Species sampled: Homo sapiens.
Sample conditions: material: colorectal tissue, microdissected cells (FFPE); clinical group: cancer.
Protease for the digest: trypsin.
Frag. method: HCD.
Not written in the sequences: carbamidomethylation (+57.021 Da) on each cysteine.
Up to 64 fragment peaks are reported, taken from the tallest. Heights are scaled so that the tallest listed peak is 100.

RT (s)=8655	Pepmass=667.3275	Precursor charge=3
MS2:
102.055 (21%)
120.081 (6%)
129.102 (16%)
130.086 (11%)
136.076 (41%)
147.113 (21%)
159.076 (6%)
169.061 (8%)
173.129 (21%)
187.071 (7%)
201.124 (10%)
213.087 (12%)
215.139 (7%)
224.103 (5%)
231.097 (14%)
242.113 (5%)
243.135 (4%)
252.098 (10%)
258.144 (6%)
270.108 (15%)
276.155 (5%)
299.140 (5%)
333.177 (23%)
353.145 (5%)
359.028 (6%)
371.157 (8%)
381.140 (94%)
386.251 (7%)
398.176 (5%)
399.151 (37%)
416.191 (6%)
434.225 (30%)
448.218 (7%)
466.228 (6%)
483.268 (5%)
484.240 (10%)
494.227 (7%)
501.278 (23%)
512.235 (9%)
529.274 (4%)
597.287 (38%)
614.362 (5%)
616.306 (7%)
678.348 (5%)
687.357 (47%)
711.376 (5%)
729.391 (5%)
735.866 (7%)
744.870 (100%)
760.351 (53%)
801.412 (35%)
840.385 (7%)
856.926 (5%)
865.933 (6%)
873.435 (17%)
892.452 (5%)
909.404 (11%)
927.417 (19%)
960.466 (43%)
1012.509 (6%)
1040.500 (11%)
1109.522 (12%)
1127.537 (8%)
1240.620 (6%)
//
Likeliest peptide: [Gln->pyro-Glu]-QGTEIDGRSISLYYTGEK
Estimated confidence: secure
Mods: cyclisation to pyroglutamate on the N-terminus
Bond coverage: 15 of 17
Organism: Homo sapiens
Order not shown by the fragments: Q1-G2, G7-R8
Peaks accounted for:
E immonium 102.055
y1-H2O 129.102
y1-NH3 130.086
Y immonium 136.076
y1 147.113
internal GT 159.076
b2 169.061
internal SI-CO 173.129
internal GE 187.071
internal SI 201.124
internal TE-H2O 213.087
internal EI-CO 215.139
internal TE 231.097
a3 242.113
internal EI 243.135
b3-H2O 252.098
y2-H2O 258.144
b3 270.108
y2 276.155
y3 333.177
a4 371.157
b4-H2O 381.140
b4 399.151
internal DGRS 416.191
y4 434.225
a5 484.240
b5-H2O 494.227
b5 512.235
y5 597.287
y12-H2O^2+ 678.348
y12^2+ 687.357
y13-H2O^2+ 735.866
y13^2+ 744.870
y6 760.351
y14^2+ 801.412
b8 840.385
y15-H2O^2+ 856.926
y15^2+ 865.933
y7 873.435
b9-H2O 909.404
b9 927.417
y8 960.466
a10 1012.509
b10 1040.500
b11-H2O 1109.522
b11 1127.537
b12 1240.620